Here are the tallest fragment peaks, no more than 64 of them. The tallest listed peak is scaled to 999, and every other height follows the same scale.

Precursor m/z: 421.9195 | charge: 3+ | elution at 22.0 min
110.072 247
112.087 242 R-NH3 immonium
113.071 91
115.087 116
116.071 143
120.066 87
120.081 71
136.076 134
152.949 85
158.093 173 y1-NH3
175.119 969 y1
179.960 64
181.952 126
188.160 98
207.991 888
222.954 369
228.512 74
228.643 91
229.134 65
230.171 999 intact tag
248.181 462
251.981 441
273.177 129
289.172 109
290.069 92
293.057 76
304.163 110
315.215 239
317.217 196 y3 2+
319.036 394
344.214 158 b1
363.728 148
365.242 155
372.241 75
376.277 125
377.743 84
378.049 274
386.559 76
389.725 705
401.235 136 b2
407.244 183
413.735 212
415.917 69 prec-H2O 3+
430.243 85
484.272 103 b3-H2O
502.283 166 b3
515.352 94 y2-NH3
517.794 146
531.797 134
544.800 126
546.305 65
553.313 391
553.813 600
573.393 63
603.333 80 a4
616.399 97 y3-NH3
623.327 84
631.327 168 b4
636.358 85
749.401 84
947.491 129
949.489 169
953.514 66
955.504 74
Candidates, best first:
- (tmt)-NGTETK(tmt)R: 0.95
Molecular formula: C47[13C]8H96N14[15N]2O17
Mass error: +1.4 ppm
Bonds covered: 5 of 6
Source protein: Ketol-acid reductoisomerase, mitochondrial (ILV5, P06168)
Protein positions: 348-354
Species: Saccharomyces cerevisiae
Neutral mass: 1262.737 Da
Residues whose order the peaks leave open: T5-K6

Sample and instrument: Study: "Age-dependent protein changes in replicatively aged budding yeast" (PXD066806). Source species: Saccharomyces cerevisiae. Sample details: strain: BY4743 (diploid); material: isolated nuclei. The peptides result from digestion with trypsin. Spectra from Q Exactive.